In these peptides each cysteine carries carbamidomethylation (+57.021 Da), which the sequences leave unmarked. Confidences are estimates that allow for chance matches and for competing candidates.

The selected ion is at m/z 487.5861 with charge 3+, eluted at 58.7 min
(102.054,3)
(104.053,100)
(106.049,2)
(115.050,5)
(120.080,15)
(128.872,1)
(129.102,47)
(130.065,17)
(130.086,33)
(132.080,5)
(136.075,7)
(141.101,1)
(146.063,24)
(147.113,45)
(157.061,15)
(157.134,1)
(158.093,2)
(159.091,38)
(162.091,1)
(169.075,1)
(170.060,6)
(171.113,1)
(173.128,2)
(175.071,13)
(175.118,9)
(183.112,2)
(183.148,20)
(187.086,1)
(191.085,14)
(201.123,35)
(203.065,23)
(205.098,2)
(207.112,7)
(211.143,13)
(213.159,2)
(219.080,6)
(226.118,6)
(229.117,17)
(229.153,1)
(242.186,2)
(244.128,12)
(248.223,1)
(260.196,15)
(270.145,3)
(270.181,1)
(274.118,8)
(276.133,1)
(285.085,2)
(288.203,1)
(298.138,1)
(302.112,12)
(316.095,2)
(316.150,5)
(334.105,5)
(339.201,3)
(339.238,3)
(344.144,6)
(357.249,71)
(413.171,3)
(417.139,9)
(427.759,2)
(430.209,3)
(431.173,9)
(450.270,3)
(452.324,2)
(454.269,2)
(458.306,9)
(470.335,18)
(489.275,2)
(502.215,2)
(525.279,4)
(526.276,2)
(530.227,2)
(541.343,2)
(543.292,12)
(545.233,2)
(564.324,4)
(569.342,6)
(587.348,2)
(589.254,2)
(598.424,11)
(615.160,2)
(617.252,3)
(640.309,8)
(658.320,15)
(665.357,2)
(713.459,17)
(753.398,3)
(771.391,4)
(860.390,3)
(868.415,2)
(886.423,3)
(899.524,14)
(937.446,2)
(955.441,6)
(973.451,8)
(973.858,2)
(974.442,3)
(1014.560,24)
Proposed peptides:
- MSDLDWDKLPLK (confidence 99%)
Modified residues: none
Precursor mass error: -1.1 ppm
Matched intensity: 73%
Backbone bonds with an ion: 11 of 11
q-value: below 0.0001
Protein: Uncharacterized protein (HMPREF9195_00473, A0AA87TFP1)
Stretches of unproven order: none
Marked peaks:
y1: 147.113
y2: 260.196
y3: 357.249
y4: 470.335
y5: 598.424
y6: 713.459
y7: 899.524
y7 2+: 450.270
y8: 1014.560
y9 2+: 564.324
y11 2+: 665.357
b2: 219.080
b3: 334.105
y1-H2O: 129.102
y1-NH3: 130.086
y2-H2O: 242.186
y3-H2O: 339.238
y4-H2O: 452.324
b3-H2O: 316.095
a2: 191.085
internal SD-CO: 175.071
internal LP-CO: 183.148
internal DL-CO: 201.123
internal SD: 203.065
internal LP: 211.143
internal DL: 229.117
internal DK: 244.128
internal DW-CO: 274.118
internal SDL-H2O: 298.138
internal DW: 302.112
internal SDL: 316.150
internal DLD: 344.144
internal DWD: 417.139
internal WDK: 430.209
internal SDLD: 431.173
internal DLDW: 530.227
internal WDKL: 543.292
internal DWDK: 545.233
imm M: 104.053
imm W: 159.091

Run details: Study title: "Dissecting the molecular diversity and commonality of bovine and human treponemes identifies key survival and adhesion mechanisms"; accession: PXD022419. The sample: material: cell pellet. Protein cleavage by trypsin. Analysis was carried out on Q Exactive.